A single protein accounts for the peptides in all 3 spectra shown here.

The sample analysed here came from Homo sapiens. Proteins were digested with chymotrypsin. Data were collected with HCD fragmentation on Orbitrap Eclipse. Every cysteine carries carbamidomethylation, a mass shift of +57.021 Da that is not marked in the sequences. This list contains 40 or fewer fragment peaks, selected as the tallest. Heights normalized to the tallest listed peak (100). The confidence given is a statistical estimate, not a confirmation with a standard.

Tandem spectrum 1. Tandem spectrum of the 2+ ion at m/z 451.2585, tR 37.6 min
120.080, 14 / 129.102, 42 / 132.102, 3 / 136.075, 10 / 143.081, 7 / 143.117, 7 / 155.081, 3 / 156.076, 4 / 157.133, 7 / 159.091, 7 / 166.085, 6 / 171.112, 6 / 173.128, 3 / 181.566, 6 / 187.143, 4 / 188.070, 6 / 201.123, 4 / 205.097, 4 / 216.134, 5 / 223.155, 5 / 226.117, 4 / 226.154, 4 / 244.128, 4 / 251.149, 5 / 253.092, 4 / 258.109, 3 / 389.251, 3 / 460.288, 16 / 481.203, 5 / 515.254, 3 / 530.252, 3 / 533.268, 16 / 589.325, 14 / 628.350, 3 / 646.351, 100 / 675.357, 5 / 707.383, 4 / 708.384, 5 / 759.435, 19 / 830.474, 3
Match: AAIGEATRL
Estimated confidence: 99%
Fragment matches: 646.35 is y6+; 759.44 is y7+; 460.29 is y4+; 589.33 is y5+; 143.08 is b2+; 143.12 is IG-CO internal; 171.11 is IG internal; 258.11 is GEA internal; 389.25 is y3+; 132.10 is y1+; 830.47 is y8+

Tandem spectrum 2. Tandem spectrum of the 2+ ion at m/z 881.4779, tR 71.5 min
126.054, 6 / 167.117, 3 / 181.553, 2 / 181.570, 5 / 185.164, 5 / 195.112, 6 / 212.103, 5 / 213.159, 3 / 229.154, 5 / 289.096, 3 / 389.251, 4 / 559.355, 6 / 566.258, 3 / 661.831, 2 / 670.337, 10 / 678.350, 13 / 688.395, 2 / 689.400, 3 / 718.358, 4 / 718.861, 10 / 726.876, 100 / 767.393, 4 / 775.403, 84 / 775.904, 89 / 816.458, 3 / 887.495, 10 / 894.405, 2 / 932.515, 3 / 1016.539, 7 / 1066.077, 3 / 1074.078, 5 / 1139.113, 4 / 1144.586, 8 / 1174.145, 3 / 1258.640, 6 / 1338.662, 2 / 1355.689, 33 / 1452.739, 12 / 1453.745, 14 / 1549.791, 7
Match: LVPPPNQEAQEAVTRL
Estimated confidence: 99%
Fragment matches: 726.88 is y13++; 775.90 is y14++ 13C; 775.40 is y14++; 1355.69 is y12+; 1453.75 is y13+ 13C; 678.35 is y12++; 1452.74 is y13+; 887.50 is y8+; 1144.59 is y10+; 1016.54 is y9+; 1549.79 is y14+; 559.36 is y5+; 195.11 is PP internal; 1258.64 is y11+; 212.10 is PN internal; 185.16 is a2+; 389.25 is y3+; 718.36 is y13-NH3++; 816.46 is y7+; 213.16 is b2+; 167.12 is PP-CO internal; 566.26 is PPNQE internal; 1338.66 is y12-NH3+; 688.40 is y6+

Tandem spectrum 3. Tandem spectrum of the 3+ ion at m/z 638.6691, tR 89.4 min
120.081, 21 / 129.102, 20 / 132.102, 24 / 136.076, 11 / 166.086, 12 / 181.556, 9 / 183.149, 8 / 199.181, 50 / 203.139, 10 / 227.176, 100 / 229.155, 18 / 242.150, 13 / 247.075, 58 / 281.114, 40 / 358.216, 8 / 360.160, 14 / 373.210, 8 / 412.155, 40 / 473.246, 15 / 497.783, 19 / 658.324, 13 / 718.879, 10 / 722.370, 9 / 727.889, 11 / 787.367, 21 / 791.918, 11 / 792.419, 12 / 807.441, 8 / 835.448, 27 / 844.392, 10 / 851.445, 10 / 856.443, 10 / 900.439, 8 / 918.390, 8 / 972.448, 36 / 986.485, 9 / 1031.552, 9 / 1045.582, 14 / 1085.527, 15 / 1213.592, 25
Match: SDVREAEGQLQKLQEAL
Estimated confidence: 99%
Fragment matches: 972.45 is b9+; 1213.59 is b11+; 132.10 is y1+; 787.37 is b7+; 1085.53 is b10+; 658.32 is b6+; 792.42 is b14++ 13C; 791.92 is b14++; 727.89 is b13++; 718.88 is b13-H2O++; 203.14 is y2+; 856.44 is b15++; 844.39 is b8+

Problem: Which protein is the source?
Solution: Plectin (PLEC, Q15149).